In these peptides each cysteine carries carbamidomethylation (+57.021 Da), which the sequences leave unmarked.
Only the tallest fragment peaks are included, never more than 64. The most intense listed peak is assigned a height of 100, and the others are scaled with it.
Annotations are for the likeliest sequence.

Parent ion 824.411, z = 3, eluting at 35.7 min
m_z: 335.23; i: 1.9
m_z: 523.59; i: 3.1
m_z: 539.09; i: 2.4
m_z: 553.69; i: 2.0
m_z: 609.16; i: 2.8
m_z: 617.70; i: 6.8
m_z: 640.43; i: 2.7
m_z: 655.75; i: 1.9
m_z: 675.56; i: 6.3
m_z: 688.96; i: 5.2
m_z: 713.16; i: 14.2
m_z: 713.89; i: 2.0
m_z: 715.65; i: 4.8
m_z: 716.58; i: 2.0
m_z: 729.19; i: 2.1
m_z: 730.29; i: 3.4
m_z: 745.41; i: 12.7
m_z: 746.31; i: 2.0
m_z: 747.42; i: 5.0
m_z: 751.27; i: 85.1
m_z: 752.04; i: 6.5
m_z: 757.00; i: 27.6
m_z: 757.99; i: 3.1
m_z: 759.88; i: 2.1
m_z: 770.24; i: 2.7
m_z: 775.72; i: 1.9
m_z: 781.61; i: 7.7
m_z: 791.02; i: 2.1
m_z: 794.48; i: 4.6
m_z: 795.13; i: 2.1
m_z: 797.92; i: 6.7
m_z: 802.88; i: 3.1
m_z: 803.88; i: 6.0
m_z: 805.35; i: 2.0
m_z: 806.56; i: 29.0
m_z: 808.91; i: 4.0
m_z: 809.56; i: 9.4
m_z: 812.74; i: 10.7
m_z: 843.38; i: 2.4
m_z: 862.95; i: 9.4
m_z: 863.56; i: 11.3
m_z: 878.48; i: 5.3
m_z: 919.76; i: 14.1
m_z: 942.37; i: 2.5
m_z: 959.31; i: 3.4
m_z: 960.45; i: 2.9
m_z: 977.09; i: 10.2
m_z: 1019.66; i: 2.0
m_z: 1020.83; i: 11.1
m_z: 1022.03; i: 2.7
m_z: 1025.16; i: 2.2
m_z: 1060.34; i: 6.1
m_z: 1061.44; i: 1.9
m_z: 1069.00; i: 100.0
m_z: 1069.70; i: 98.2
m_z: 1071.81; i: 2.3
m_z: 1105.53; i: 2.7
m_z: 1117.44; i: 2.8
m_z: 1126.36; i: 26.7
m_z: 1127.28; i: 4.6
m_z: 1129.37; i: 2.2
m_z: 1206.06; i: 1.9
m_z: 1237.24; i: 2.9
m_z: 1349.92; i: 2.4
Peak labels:
- 757.00: y12^2+
- 806.56: y13^2+
- 862.95: y14^2+
- 919.76: y15^2+
- 977.09: y16^2+
- 1069.00: y18^2+
- 713.16: y18^3+
- 1126.36: y19^2+
- 751.27: y19^3+
- 335.23: b3
- 747.42: b7
- 730.29: b7-NH3
- 843.38: b8-NH3
- 942.37: b9-NH3
- 745.41: y19-H2O^3+ or y19-NH3^3+
- 1020.83: y17^2+ or b18^2+
Peptide candidates:
- GYNPSDLLVYDEPYVSVQEKR - 99%
Monoisotopic mass: 2470.2016 Da | Explained intensity: 56% | Bond coverage: 7 of 20 | From protein: Flagellum targeting protein kharon1 (Tb10.6k15.1500, Q38A80) | Position in protein: 327-347 | Protein's organism: Trypanosoma brucei | Precursor neutral mass: 2470.211 Da

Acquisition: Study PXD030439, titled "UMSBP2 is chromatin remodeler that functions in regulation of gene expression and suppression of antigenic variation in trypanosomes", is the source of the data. Sample species: Trypanosoma brucei. Recorded for this sample: material: cell lysate; treatment: affinity pull-down with TbUMSBP2 bait; extract: high-salt eluate, SDS-PAGE gel band, tryptic digest. Digestion: trypsin. Data were collected with CID fragmentation on LTQ Orbitrap. Fragments were measured at unit resolution, so match them within 0.5 m/z.